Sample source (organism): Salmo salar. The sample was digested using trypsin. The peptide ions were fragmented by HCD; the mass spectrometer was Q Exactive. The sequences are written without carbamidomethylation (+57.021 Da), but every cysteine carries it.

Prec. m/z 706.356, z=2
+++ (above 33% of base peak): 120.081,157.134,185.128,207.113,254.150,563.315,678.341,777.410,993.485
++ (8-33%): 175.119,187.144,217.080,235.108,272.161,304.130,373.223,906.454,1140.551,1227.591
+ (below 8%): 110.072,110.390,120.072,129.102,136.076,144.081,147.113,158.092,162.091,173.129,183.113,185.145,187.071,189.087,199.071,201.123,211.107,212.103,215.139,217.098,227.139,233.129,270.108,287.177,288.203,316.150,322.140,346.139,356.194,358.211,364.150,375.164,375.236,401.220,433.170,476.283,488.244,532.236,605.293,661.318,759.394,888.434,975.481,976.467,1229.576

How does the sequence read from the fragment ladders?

The precursor, m/z 706.356 with charge state 2+, has neutral mass 1410.697 Da.

Reading the y ions from the C-terminus, with water plus a proton (19.018) as the start:
y1 175.119: +156.101 = R
y2 288.203: +113.084 = L/I
y3 375.236: +87.033 = S
y4 476.283: +101.047 = T
y5 563.315: +87.032 = S
y6 678.341: +115.026 = D
y7 777.410: +99.069 = V
y8 906.454: +129.044 = E
y9 993.485: +87.031 = S
y10 1140.551: +147.066 = F
y11 1227.591: +87.040 = S
The last y ion falls 184.11 short of MH+, which corresponds to possibly A + L/I (order not shown)

The b-ion series, read from the N-terminus, with a start of 1.007 (one proton):
b2 185.128: +184.121 = possibly A + L/I (order not shown)
b3 272.161: +87.033 = S

Reading, N- to C-terminus: [184.121 Da]SFSEVDSTSLR (unresolved stretches are given as masses). L = Leu or Ile.

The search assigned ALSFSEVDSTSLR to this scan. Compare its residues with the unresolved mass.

184.121: AL, 184.121 by calculation
Calculated mass 1410.699 Da; observed 1410.697 Da.

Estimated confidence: 99%
Ions assigned:
ion	m/z
Imm-F	120.081
a2	157.134
y1-NH3	158.092
int(LS-CO)	173.129
y1	175.119
int(LS-H2O)	183.113
b2	185.128
int(ST)	189.087
int(SE-H2O)	199.071
int(LS)	201.123
int(SF-CO)	207.113
int(SE)	217.080
int(SF-H2O)	217.098
int(SF)	235.108
b3-H2O	254.150
b3	272.161
y2	288.203
int(SFS-H2O)	304.130
int(SEV)	316.150
int(SFS)	322.140
int(FSE-H2O)	346.139
y3-NH3	358.211
int(FSE)	364.150
y3	375.236
b4-H2O	401.220
y4	476.283
y5	563.315
y11-H2O(2+)	605.293
y6-NH3	661.318
y6	678.341
y7-H2O	759.394
y7	777.410
y8-H2O	888.434
y8	906.454
y9-H2O	975.481
y9-NH3	976.467
y9	993.485
y10	1140.551
y11	1227.591